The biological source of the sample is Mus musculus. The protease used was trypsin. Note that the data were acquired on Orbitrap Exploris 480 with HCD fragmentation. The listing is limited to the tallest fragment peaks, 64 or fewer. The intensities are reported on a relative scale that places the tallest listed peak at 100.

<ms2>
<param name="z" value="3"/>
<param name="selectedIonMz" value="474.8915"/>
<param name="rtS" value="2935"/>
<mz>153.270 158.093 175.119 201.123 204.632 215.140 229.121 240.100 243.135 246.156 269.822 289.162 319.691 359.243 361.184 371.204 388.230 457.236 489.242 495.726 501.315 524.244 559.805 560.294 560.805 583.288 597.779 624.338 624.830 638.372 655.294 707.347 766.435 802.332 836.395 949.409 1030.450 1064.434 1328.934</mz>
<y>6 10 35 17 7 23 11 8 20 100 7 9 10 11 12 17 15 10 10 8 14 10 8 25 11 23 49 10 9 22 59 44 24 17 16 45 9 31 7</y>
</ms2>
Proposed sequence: IDFGESARADDAR
Probability: 0.99
Mods: none | Chemical formula: C58H91N19O23 | Precursor error: -0.6 ppm | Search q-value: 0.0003 | Source protein: Guanine nucleotide-binding protein G(i) subunit alpha-3 (Gnai3, Q9DC51) | Position in protein: 93-105 | Order not fixed by the main ion series: G4-D10
Peak identities:
246.156	y2
655.294	y12++
597.779	y11++
175.119	y1
201.123	a2
361.184	y3
229.121	b2
524.244	y10++
158.093	y1-NH3
1030.450	y10-NH3